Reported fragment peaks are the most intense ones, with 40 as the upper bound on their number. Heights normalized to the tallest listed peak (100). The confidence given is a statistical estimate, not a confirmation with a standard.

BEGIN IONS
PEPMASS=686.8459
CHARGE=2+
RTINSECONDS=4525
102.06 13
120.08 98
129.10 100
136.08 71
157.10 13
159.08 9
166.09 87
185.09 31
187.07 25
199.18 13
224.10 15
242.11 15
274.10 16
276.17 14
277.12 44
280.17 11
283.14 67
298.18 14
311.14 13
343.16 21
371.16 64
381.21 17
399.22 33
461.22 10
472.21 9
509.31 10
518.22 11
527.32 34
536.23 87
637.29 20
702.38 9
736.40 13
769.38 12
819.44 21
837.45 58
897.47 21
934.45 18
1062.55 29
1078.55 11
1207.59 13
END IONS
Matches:
1. YFKPSLTPSGEF 0.99
PTMs: none | Elemental formula: C66H93N13O19 | Calculated mass: 1371.6711 Da | Share of listed intensity explained: 80% | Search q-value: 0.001 | Precursor neutral mass: 1371.677 Da | Order taken from the database: Y1-F2, P4-L6, P8-G10
Peak assignments:
* 166.09 = y1
* 536.23 = y5
* 637.29 = y6
* 934.45 = y9
* 1062.55 = y10
* 311.14 = b2
* 736.40 = b6
* 837.45 = b7
* 1078.55 = b10
* 1207.59 = b11
* 277.12 = y2-18
* 518.22 = y5-18
* 819.44 = b7-18
* 283.14 = a2
* 157.10 = internal PS-28
* 159.08 = internal GE-28
* 185.09 = internal PS
* 187.07 = internal GE
* 224.10 = internal PSG-18
* 242.11 = internal PSG
* 274.10 = internal SGE
* 276.17 = internal FK
* 280.17 = internal PSL-18
* 298.18 = internal PSL
* 343.16 = internal TPSG
* 371.16 = internal PSGE
* 399.22 = internal PSLT
* 102.06 = imm(E)
* 120.08 = imm(F)
* 136.08 = imm(Y)

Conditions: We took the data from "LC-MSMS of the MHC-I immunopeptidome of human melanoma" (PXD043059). The biological material was derived from Homo sapiens. Sample details: extract: MHC class I immunoprecipitated peptides. Digestion: none; peptides measured without protease treatment. Instrument = orbitrap.